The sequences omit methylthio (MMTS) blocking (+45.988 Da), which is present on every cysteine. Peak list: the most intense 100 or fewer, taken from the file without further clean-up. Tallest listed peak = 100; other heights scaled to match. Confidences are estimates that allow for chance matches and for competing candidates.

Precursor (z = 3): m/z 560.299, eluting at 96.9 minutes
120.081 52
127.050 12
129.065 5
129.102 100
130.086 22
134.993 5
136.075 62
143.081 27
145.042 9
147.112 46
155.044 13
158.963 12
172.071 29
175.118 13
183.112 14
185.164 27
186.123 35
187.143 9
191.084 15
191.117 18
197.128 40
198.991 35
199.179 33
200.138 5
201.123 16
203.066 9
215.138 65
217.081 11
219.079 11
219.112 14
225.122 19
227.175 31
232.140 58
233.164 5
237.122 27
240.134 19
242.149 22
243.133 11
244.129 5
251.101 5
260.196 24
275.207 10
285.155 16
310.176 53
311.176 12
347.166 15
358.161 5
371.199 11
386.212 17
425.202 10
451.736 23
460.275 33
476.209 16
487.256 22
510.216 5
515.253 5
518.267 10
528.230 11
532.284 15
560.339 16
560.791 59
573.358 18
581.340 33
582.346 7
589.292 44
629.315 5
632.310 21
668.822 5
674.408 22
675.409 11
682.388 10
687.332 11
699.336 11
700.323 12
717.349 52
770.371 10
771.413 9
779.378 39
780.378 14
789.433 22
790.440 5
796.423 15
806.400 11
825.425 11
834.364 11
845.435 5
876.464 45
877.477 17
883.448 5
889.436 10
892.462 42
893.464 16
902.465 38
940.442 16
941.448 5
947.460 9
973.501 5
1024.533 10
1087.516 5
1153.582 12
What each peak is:
- y1-H2O, 129.10
- y1-NH3, 130.09
- y1, 147.11
- b2-NH3, 155.04
- b2, 172.07
- b3, 285.16
- y3, 371.20
- y5, 581.34
- y5 M+1, 582.35
- y6, 682.39
- b7, 770.37
- y7, 796.42
- b8, 883.45
- y9, 1024.53
- y10, 1153.58
Call: GNLQIEDLNTPISHK
Estimated confidence: 90%
Molecular formula: C72H119N21O25; Calculated mass: 1677.8686 Da; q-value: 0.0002; Protein: Restriction of telomere capping protein 5 (RTC5, Q12108); Protein positions: 49-63; Protein's organism: Saccharomyces cerevisiae

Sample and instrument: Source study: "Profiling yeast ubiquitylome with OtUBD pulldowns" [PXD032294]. Organism(s): Saccharomyces cerevisiae. Sample conditions: material: whole cell lysate, affinity pulldown eluate; medium: YPD; time: mid-exponential phase. Digestion of the proteins employed trypsin. Instrument used: Q Exactive.